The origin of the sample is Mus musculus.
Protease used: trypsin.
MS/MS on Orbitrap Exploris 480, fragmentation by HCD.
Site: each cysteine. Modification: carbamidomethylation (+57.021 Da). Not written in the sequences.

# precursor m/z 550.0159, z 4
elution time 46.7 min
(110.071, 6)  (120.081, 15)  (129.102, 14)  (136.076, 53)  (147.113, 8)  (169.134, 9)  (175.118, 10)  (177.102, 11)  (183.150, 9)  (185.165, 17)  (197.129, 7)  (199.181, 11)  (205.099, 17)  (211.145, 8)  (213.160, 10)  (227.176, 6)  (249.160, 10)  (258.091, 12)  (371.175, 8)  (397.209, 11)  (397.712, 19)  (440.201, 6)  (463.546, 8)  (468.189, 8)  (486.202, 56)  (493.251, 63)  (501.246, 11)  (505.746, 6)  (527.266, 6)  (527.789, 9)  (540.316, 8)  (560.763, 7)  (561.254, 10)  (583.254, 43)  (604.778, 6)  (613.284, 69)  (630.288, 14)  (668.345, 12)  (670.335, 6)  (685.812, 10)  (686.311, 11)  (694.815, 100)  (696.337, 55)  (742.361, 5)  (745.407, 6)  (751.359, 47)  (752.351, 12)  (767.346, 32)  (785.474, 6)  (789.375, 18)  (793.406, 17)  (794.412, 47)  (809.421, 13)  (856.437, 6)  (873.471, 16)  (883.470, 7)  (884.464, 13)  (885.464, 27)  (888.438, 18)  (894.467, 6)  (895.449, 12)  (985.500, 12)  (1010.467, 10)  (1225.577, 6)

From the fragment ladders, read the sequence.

The neutral mass of the precursor (m/z 550.0159, 4+) is 2196.034 Da.

y series | from C-terminus | start H2O + H+ (19.018):
y1 175.118: +156.100 = R
y3 501.246: +326.128 = possibly Y + Y
y4 630.288: +129.042 = E
y5 767.346: +137.058 = H
y6 895.449: +128.103 = K
y7 1010.467: +115.018 = D
Difference between MH+ and the last y ion: 1186.57 = a stretch of undetermined residues

b series, reading in from the N-terminus, initial value a proton (1.007):
b2 258.091: +257.084 = a gap that may be C(+57.02) + P, or E + Q (this step gives no order)
b3 371.175: +113.084 = L/I
b4 486.202: +115.027 = D
b5 583.254: +97.052 = P
b6 696.337: +113.083 = L/I
b7 809.421: +113.084 = L/I

Across the two ladders, b 809.421 to the complement of y 1010.467: 378.16 = a stretch of undetermined residues

Putting the steps together: <gap 257.084>LDPLL<gap 378.16>DKHE<gap 326.128>R. This is not a full sequence. L = Leu or Ile.

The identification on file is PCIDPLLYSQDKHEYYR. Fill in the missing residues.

PC[Carbamidomethyl] accounts for the 257.084 gap (calc. 257.083).
YSQ accounts for the 378.16 gap (calc. 378.154).
YY accounts for the 326.128 gap (calc. 326.127).
Calculated mass 2196.031 Da; observed 2196.034 Da.

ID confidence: confident, 99%
Peaks accounted for:
694.82 y10^2
613.28 y9^2
486.20 b4
696.34 b6
136.08 imm(Y)
751.36 y11^2
583.25 b5
767.35 y5
630.29 y4
809.42 b7
258.09 b2
895.45 y6
668.35 a6
199.18 int LL-CO
501.25 y3
686.31 y10-NH3^2
1010.47 y7
561.25 y8-NH3^2
175.12 y1
685.81 y10-H2O^2
183.15 int PL-CO
371.18 b3
468.19 b4-H2O
463.55 y10^3
211.15 int PL
560.76 y8-H2O^2
110.07 imm(H)
227.18 int LL
856.44 y13^2
604.78 y9-NH3^2
742.36 y11-H2O^2